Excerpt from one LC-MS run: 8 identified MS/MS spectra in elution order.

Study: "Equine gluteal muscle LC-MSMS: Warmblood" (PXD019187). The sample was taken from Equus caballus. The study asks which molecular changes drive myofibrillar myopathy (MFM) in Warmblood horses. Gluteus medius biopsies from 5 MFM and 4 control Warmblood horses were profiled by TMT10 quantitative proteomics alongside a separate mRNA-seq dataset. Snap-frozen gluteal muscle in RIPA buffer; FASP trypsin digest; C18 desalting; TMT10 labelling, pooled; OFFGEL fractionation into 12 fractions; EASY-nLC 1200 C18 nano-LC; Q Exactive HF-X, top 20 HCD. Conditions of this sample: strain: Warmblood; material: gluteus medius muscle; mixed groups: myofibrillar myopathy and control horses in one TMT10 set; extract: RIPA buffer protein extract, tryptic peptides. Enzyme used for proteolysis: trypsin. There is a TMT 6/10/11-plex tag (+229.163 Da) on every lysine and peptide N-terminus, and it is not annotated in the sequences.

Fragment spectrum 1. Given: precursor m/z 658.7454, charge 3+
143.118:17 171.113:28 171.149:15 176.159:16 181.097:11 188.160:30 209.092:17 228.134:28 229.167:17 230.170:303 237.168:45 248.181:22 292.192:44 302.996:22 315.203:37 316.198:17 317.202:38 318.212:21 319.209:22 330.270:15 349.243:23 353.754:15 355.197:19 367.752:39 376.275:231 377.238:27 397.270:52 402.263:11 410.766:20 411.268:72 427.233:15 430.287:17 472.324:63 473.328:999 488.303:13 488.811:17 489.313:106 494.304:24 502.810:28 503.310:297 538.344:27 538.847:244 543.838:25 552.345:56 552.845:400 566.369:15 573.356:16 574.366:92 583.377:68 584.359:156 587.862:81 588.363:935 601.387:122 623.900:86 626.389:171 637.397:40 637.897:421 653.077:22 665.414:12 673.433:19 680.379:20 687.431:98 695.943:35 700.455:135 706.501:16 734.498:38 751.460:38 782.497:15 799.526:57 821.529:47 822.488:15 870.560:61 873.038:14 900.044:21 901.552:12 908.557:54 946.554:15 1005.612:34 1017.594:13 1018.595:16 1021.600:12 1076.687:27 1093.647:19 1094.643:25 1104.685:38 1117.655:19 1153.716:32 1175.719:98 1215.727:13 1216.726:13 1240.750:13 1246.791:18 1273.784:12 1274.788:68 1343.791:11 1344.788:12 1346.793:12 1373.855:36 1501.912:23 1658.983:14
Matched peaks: 376.275 y1 +K | 473.328 y2 +P | 237.168 y2²⁺ | 601.387 y3 +Q | 700.455 y4 +V | 799.526 y5 +V | 870.560 y6 +A | 1153.716 y9 +PSV | 1240.750 y10 +S | 377.238 b1 +F | 734.498 b2 +K | 367.752 b2²⁺ | 821.529 b3 +S | 411.268 b3²⁺ | 1005.612 b5 +PS | 503.310 b5²⁺ | 1104.685 b6 +V | 552.845 b6²⁺ | 1175.719 b7 +A | 588.363 b7²⁺ | 1274.788 b8 +V | 637.897 b8²⁺ | 1373.855 b9 +V | 687.431 b9²⁺ | 1501.912 b10 +Q | 751.460 b10²⁺ | 583.377 y3-H2O | 584.359 y3-NH3 | 782.497 y5-NH3 | 402.263 b3-H2O²⁺ | 901.552 b4-NH3 | 494.304 b5-H2O²⁺ | 543.838 b6-H2O²⁺ | 349.243 a1 | 706.501 a2 | 1076.687 a6 | 1246.791 a8 | 653.077 precursor-NH3³⁺ | 143.118 internal-VA-CO | 171.113 internal-VA | 228.134 internal-VQ | 355.197 internal-PSVA | 230.170 tag ion
Candidate peptides:
  FKSPSVAVVQPK, 99%
Modified residues: only the fixed ones
Theoretical neutral mass: 1973.2282 Da
Precursor error: -7.0 ppm
Cleavages seen: 10 of 11

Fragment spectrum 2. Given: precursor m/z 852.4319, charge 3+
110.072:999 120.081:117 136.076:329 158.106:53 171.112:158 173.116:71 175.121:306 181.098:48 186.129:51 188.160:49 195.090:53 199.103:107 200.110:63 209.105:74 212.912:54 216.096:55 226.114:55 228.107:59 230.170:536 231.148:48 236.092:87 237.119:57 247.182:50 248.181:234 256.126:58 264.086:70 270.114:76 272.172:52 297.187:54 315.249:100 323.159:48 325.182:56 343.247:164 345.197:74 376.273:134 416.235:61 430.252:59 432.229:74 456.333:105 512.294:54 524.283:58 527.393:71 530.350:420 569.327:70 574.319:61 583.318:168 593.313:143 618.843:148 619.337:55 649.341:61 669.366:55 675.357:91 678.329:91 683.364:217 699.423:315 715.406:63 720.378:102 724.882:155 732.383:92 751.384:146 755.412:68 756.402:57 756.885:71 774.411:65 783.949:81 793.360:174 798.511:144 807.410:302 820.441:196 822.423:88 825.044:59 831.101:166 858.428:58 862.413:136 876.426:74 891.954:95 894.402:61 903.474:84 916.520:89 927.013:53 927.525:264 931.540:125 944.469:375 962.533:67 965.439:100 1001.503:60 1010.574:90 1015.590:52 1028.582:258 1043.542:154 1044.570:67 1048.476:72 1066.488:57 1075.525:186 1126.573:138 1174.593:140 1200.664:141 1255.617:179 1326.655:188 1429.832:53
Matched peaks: 175.121 y1 +R | 649.341 y5 | 720.378 y6 +A | 807.410 y7 +S | 944.469 y8 +H | 1043.542 y9 +V | 456.333 b2 +IL | 699.423 b5 +AGD | 1028.582 b8 +VET | 583.318 b9²⁺ +H | 618.843 b10²⁺ +A | 683.364 b11²⁺ +E | 756.885 b12²⁺ +M[Oxidation] | 1126.573 y10-CH4SO | 1255.617 y11-CH4SO | 1326.655 y12-CH4SO | 1010.574 b8-H2O | 574.319 b9-H2O²⁺ | 831.101 precursor-CH4SO³⁺ | 110.072 immonium H | 120.081 immonium F | 230.170 tag ion
Candidate peptides:
  ILAGDVETHAEM[Oxidation]VHSAFQAQR, 99%
Modified residues: oxidation on M12
Theoretical neutral mass: 2554.2801 Da
Precursor error: -2.4 ppm
Cleavages seen: 12 of 20
From protein: RNA-binding protein 24 (CAP2, A0A5F5PW32)

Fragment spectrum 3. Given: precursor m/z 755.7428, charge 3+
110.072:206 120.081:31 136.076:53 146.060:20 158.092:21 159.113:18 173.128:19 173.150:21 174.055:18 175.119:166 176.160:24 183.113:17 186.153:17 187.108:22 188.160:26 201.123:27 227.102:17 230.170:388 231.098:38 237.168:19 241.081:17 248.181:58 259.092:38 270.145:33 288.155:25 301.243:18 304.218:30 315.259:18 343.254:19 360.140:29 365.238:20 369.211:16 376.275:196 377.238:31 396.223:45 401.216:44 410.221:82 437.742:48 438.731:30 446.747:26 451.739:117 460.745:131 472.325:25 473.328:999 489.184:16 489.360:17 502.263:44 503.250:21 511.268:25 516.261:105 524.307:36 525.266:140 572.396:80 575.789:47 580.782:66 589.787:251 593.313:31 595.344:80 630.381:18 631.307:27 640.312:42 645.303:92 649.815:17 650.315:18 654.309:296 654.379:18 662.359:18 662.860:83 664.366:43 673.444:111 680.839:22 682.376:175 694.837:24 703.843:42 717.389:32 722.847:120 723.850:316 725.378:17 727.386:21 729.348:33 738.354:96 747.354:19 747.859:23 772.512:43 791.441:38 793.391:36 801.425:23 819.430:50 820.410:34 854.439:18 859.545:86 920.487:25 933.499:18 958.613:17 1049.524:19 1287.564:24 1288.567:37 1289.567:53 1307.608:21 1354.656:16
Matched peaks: 376.275 y1 +K | 473.328 y2 +P | 237.168 y2²⁺ | 572.396 y3 +V | 673.444 y4 +T | 772.512 y5 +V | 859.545 y6 +S | 958.613 y7 +V | 377.238 b1 +F | 524.307 b2 +F | 595.344 b3 +A | 682.376 b4 +S | 819.430 b5 +H | 410.221 b5²⁺ | 920.487 b6 +T | 460.745 b6²⁺ | 1049.524 b7 +E | 525.266 b7²⁺ | 589.787 b8²⁺ +E | 1307.608 b9 +E | 654.309 b9²⁺ | 703.843 b10²⁺ +V | 747.354 b11²⁺ +S | 664.366 b4-H2O | 801.425 b5-H2O | 401.216 b5-H2O²⁺ | 451.739 b6-H2O²⁺ | 516.261 b7-H2O²⁺ | 580.782 b8-H2O²⁺ | 645.303 b9-H2O²⁺ | 694.837 b10-H2O²⁺ | 738.354 b11-H2O²⁺ | 654.379 a4 | 791.441 a5 | 159.113 internal-VS-CO | 173.128 internal-VT-CO | 183.113 internal-VT-H2O | 187.108 internal-VS | 201.123 internal-VT | 231.098 internal-TE | 241.081 internal-EE-H2O | 259.092 internal-EE | 270.145 internal-SVT-H2O | 288.155 internal-SVT | 360.140 internal-TEE | 489.184 internal-TEEE | 110.072 immonium H | 120.081 immonium F | 230.170 tag ion | 747.859 b11²⁺ iso1
Candidate peptides:
  FFASHTEEEVSVTVPK, 99%
Modified residues: only the fixed ones
Theoretical neutral mass: 2264.2094 Da
Precursor error: -1.3 ppm
Cleavages seen: 15 of 15
From protein: Titin (TTN, A0A5F5PKC5)

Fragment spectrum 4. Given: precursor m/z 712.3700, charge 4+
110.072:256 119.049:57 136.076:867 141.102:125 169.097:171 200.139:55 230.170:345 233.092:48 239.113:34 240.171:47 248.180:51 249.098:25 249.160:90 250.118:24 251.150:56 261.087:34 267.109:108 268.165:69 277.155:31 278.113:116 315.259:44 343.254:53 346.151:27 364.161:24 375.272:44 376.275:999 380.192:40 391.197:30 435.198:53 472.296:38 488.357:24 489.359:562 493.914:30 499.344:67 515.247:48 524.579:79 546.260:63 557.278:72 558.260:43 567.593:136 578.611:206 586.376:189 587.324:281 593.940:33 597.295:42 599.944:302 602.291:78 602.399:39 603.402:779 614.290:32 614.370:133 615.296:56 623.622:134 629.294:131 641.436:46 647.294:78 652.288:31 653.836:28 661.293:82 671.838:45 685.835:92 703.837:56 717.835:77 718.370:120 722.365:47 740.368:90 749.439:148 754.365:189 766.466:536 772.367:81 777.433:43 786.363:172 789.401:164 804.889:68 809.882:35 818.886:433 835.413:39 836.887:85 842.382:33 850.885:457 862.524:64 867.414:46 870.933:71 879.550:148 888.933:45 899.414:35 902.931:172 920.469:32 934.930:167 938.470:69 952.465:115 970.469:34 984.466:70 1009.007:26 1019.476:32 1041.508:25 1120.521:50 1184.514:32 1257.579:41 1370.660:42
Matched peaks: 376.275 y1 +K | 489.359 y2 +L | 603.402 y3 +N | 766.466 y4 +Y | 879.550 y5 +L | 835.413 y19³⁺ | 343.254 b1 +I | 472.296 b2 +E | 587.324 b3 +D | 718.370 b4 +M | 789.401 b5 +A | 1184.514 b8 +M[Oxidation]M[Oxidation]T | 661.293 b9²⁺ +H | 717.835 b10²⁺ +L | 786.363 b11²⁺ +H | 524.579 b11³⁺ | 850.885 b12²⁺ +E | 567.593 b12³⁺ | 899.414 b13²⁺ +P | 599.944 b13³⁺ | 934.930 b14²⁺ +A | 623.622 b14³⁺ | 984.466 b15²⁺ +V | 586.376 y3-NH3 | 749.439 y4-NH3 | 862.524 y5-NH3 | 1019.476 b7-CH4SO | 1120.521 b8-CH4SO | 1257.579 b9-CH4SO | 652.288 b9-H2O²⁺ | 1370.660 b10-CH4SO | 315.259 a1 | 141.102 internal-PA-CO | 169.097 internal-PA | 239.113 internal-TH | 249.098 internal-HE-H2O | 249.160 internal-LY-CO | 250.118 internal-YN-CO | 251.150 internal-HL | 267.109 internal-HE | 268.165 internal-PAV | 277.155 internal-LY | 278.113 internal-YN | 346.151 internal-HEP-H2O | 364.161 internal-HEP | 380.192 internal-LHE | 391.197 internal-LYN | 435.198 internal-HEPA | 110.072 immonium H | 136.076 immonium Y | 230.170 tag ion
Candidate peptides:
  IEDMAM[Oxidation]M[Oxidation]THLHEPAVLYNLK, 99%
Modified residues: oxidation on M6 and oxidation on M7
Theoretical neutral mass: 2845.4582 Da
Precursor error: -2.6 ppm
Cleavages seen: 17 of 19

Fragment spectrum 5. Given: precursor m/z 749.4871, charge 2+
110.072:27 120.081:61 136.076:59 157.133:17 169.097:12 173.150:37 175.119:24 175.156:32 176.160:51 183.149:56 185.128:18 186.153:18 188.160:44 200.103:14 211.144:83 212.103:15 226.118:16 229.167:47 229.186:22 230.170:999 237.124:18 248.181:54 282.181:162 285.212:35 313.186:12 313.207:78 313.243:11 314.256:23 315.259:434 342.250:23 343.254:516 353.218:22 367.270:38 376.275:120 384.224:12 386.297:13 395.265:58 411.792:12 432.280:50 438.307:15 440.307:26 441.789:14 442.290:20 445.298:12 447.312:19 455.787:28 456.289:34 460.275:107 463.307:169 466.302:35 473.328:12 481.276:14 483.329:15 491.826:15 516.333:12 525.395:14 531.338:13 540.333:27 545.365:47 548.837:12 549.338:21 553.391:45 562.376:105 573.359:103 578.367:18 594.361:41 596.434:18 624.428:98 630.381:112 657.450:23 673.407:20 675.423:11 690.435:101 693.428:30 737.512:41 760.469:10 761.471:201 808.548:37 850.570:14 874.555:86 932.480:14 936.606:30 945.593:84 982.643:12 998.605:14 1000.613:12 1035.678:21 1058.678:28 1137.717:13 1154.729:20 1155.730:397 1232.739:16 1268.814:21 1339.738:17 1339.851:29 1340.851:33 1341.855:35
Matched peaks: 376.275 y1 +K | 463.307 y2 +S | 562.376 y3 +V | 690.435 y4 +Q | 761.471 y5 +A | 874.555 y6 +I | 945.593 y7 +A | 1058.678 y8 +L | 1155.730 y9 +P | 578.367 y9²⁺ | 343.254 b1 +I | 440.307 b2 +P | 553.391 b3 +L | 624.428 b4 +A | 737.512 b5 +I | 808.548 b6 +A | 936.606 b7 +Q | 1035.678 b8 +V | 445.298 y2-H2O | 673.407 y4-NH3 | 1137.717 y9-H2O | 315.259 a1 | 525.395 a3 | 596.434 a4 | 157.133 internal-LA-CO | 183.149 internal-PL-CO | 185.128 internal-LA | 200.103 internal-AQ | 211.144 internal-PL | 282.181 internal-PLA | 313.186 internal-IAQ | 384.224 internal-AIAQ | 395.265 internal-PLAI | 466.302 internal-PLAIA | 594.361 internal-PLAIAQ | 230.170 tag ion
Candidate peptides:
  IPLAIAQVSK, 99%
Modified residues: only the fixed ones
Theoretical neutral mass: 1496.9696 Da
Precursor error: -6.6 ppm
Cleavages seen: 9 of 9

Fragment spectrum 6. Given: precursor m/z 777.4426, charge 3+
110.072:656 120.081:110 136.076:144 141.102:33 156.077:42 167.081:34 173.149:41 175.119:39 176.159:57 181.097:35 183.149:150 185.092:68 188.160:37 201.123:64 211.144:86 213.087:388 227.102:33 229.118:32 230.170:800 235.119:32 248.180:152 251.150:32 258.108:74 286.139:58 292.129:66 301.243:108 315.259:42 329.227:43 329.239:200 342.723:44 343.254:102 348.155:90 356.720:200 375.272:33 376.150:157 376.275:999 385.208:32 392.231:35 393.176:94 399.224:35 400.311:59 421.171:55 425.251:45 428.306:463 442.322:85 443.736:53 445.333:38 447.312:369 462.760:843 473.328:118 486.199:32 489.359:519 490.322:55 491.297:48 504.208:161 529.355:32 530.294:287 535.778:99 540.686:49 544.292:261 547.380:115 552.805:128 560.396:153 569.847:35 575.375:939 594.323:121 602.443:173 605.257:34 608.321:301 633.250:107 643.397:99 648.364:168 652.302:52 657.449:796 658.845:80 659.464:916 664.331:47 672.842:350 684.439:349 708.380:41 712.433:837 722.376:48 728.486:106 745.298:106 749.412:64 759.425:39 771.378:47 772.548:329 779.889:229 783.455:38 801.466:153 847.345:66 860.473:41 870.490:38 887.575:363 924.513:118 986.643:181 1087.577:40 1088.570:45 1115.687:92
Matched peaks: 376.275 y1 +K | 489.359 y2 +I | 602.443 y3 +L | 659.464 y4 +G | 772.548 y5 +I | 887.575 y6 +D | 986.643 y7 +V | 1115.687 y8 +E | 329.239 b1 +V | 428.306 b2 +V | 575.375 b3 +F | 712.433 b4 +H | 356.720 b4²⁺ | 924.513 b6 +PD | 462.760 b6²⁺ | 1087.577 b7 +Y | 544.292 b7²⁺ | 608.321 b8²⁺ +Q | 672.842 b9²⁺ +E | 722.376 b10²⁺ +V | 779.889 b11²⁺ +D | 664.331 b9-NH3²⁺ | 771.378 b11-NH3²⁺ | 301.243 a1 | 400.311 a2 | 547.380 a3 | 684.439 a4 | 185.092 internal-PD-CO | 201.123 internal-EV-CO | 213.087 internal-PD | 229.118 internal-EV | 235.119 internal-HP | 258.108 internal-QE | 286.139 internal-DIG | 292.129 internal-YQ | 376.150 internal-PDY | 385.208 internal-VDIG | 399.224 internal-DIGL | 421.171 internal-YQE | 504.208 internal-PDYQ | 633.250 internal-PDYQE | 110.072 immonium H | 120.081 immonium F | 136.076 immonium Y | 230.170 tag ion
Candidate peptides:
  VVFHPDYQEVDIGLIK, 99%
Modified residues: only the fixed ones
Theoretical neutral mass: 2329.3088 Da
Precursor error: -1.2 ppm
Cleavages seen: 14 of 15
From protein: Haptoglobin (LOC100067869, F6XWM5)

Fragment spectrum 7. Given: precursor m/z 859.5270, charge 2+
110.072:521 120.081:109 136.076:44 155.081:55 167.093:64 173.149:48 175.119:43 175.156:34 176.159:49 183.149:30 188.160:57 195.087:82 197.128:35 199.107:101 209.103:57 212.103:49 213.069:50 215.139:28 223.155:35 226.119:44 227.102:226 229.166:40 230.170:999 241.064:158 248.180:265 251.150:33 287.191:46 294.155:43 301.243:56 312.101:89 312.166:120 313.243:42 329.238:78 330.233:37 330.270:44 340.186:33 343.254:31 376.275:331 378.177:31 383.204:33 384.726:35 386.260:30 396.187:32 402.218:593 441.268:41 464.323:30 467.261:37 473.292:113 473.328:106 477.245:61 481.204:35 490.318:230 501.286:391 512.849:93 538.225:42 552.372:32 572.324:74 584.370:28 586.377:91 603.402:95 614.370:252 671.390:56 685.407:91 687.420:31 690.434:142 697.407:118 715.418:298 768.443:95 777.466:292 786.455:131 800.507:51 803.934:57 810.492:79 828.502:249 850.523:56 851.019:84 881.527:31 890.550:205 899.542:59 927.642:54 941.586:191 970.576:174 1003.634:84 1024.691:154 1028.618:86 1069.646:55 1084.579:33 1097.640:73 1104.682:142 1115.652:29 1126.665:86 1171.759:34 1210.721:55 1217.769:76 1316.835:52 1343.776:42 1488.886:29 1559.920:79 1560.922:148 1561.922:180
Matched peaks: 376.275 y1 +K | 490.318 y2 +N | 603.402 y3 +I | 690.434 y4 +S | 777.466 y5 +S | 890.550 y6 +L | 1003.634 y7 +L | 1104.682 y8 +T | 1217.769 y9 +L | 1316.835 y10 +V | 287.191 b1 +G | 402.218 b2 +D | 501.286 b3 +V | 614.370 b4 +L | 715.418 b5 +T | 828.502 b6 +L | 941.586 b7 +L | 1028.618 b8 +S | 1115.652 b9 +S | 586.377 y3-NH3 | 697.407 b5-H2O | 810.492 b6-H2O | 1097.640 b9-H2O | 1210.721 b10-H2O | 473.292 a3 | 687.420 a5 | 800.507 a6 | 850.523 precursor-H2O²⁺ | 851.019 precursor-NH3²⁺ | 197.128 internal-LT-H2O | 215.139 internal-LT | 230.170 tag ion
Candidate peptides:
  GDVLTLLSSINK, 99%
Modified residues: only the fixed ones
Theoretical neutral mass: 1717.0391 Da
Precursor error: +0.2 ppm
Cleavages seen: 11 of 11
From protein: Spectrin alpha, erythrocytic 1 (SPTA1, F6ZK25)

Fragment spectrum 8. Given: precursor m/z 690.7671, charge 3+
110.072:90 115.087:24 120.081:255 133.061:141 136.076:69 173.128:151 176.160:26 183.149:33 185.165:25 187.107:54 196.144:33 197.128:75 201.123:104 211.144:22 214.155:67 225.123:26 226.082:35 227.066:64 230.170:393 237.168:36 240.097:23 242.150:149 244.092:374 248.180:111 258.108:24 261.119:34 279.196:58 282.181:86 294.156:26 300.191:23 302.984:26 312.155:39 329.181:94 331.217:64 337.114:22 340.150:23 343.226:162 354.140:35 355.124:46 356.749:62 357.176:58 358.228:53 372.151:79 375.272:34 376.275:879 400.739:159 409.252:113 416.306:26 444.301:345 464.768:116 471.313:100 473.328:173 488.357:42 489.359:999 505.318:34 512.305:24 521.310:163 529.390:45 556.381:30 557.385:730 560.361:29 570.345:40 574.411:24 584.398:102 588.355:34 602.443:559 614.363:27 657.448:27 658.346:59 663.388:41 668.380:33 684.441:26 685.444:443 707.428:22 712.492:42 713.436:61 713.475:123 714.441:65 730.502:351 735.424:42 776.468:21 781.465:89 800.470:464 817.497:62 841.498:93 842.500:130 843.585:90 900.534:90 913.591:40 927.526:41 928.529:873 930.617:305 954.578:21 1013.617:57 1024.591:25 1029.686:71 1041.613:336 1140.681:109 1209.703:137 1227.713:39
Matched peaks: 376.275 y1 +K | 489.359 y2 +L | 602.443 y3 +I | 730.502 y4 +Q | 843.585 y5 +L | 930.617 y6 +S | 1029.686 y7 +V | 331.217 b1 +T | 444.301 b2 +L | 557.385 b3 +I | 685.444 b4 +Q | 800.470 b5 +D | 928.529 b6 +Q | 1041.613 b7 +L | 1140.681 b8 +V | 1227.713 b9 +S | 712.492 y4-H2O | 713.475 y4-NH3 | 913.591 y6-NH3 | 1024.591 b7-NH3 | 1209.703 b9-H2O | 416.306 a2 | 529.390 a3 | 657.448 a4 | 900.534 a6 | 1013.617 a7 | 173.128 internal-SL-CO | 187.107 internal-VS | 201.123 internal-SL | 214.155 internal-IQ-CO | 242.150 internal-IQ | 244.092 internal-QD | 282.181 internal-LVS-H2O | 300.191 internal-LVS | 329.181 internal-SLQ | 357.176 internal-IQD | 372.151 internal-QDQ | 230.170 tag ion
Candidate peptides:
  TLIQDQLVSLQILK, 99%
Modified residues: only the fixed ones
Theoretical neutral mass: 2069.2866 Da
Precursor error: -3.4 ppm
Cleavages seen: 13 of 13
From protein: Titin (TTN, A0A5F5PKC5)